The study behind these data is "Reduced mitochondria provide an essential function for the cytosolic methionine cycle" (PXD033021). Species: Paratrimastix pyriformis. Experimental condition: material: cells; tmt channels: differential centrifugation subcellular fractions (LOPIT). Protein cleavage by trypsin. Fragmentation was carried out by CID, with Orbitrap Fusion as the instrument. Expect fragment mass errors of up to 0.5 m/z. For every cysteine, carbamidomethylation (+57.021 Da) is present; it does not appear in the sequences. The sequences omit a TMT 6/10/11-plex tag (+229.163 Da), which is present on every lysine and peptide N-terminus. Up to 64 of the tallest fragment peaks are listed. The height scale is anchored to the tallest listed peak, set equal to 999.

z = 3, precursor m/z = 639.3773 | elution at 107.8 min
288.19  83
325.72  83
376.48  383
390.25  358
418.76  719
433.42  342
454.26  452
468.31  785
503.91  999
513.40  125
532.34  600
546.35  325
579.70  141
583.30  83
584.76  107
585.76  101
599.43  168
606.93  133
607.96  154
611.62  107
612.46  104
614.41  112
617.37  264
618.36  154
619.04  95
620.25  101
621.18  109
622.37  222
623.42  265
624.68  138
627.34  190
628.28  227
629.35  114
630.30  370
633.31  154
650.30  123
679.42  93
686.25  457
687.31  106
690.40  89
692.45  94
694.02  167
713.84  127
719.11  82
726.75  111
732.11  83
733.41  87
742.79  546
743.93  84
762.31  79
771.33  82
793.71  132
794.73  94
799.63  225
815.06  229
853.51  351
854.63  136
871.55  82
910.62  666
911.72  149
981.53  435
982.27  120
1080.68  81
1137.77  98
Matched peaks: 288.19 (y2 +LR), 853.51 (y7), 910.62 (y8 +G), 981.53 (y9 +A), 1080.68 (y10 +V), 1137.77 (y11 +G), 650.30 (b4), 325.72 (b4²⁺), 390.25 (b5²⁺ +E), 418.76 (b6²⁺ +G), 468.31 (b7²⁺ +V), 503.91 (b8²⁺ +A), 532.34 (b9²⁺ +G), 815.06 (b14²⁺), 871.55 (b15²⁺ +L), 762.31 (b5-NH3), 854.63 (y7 13C), 911.72 (y8 13C)
Peptide candidates:
#1 VPSHEGVAGPILLELR | very strong, 99%
Modifications: only the fixed ones; Molecular formula: C84[13C]4H147N22[15N]O24; Theoretical neutral mass: 1915.1094 Da; Mass error: +0.4 ppm; Backbone bonds with an ion: 8 of 15; Protein match: Cleavage and polyadenylation specificity factor 73 (PAPYR_7461, A0ABQ8UFM2); Residues: 849-864; Species: Paratrimastix pyriformis; Order not fixed by the main ion series: V1-H4, P10-E14